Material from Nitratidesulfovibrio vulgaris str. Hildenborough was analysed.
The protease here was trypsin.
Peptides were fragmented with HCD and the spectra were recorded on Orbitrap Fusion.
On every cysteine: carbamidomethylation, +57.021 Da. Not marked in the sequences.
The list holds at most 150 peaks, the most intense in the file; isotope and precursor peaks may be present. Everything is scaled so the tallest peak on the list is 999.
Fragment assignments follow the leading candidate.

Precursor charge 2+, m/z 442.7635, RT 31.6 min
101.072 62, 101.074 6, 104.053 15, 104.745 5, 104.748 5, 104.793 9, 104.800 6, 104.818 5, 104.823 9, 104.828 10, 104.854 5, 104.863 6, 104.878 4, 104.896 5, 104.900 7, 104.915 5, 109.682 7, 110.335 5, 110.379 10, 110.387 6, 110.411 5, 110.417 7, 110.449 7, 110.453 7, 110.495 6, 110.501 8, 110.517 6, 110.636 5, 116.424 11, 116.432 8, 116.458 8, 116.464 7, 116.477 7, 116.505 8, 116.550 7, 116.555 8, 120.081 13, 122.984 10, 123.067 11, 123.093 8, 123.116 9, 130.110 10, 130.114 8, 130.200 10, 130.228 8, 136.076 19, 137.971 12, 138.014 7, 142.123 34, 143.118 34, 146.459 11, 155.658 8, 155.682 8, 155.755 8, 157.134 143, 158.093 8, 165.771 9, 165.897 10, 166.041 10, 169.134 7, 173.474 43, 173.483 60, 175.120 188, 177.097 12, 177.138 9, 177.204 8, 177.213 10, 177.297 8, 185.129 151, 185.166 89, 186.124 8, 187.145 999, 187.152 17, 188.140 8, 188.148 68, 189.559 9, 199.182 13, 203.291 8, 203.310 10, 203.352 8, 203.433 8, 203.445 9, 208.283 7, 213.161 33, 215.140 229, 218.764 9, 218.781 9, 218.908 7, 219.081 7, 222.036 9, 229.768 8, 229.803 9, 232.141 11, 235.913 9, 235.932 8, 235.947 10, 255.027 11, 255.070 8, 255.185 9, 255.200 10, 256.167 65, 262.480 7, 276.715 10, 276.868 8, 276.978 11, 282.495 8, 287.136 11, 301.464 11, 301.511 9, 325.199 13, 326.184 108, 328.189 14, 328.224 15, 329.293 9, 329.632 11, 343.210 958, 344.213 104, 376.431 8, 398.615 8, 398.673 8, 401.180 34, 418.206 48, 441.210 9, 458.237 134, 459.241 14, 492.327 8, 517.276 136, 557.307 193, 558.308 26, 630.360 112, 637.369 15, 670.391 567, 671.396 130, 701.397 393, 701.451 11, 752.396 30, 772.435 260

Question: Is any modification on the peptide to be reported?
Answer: No, none to report.

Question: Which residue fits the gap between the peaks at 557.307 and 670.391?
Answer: With a residue mass of 113.084, leucine or isoleucine (L/I) matches the gap of 113.084.

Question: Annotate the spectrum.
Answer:
  175.120 y1
  343.210 y3
  458.237 y4
  557.307 y5
  670.391 y6
  215.140 b2
  328.224 b3
  158.093 y1-NH3
  325.199 y3-H2O
  326.184 y3-NH3
  187.145 a2
  185.166 internal-IV-CO
  213.161 internal-IV
  328.189 internal-IVD
  188.148 a2 13C
  344.213 y3 13C
  459.241 y4 13C
  558.308 y5 13C
  671.396 y6 13C

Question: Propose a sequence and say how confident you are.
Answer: TIIVDPAR - 0.99
Another precursor seems to contribute: IAALVNER (2+), giving b2 185.129, b3 256.167, y3 418.206, y4 517.276, y5 630.360, y6 701.397, y7 772.435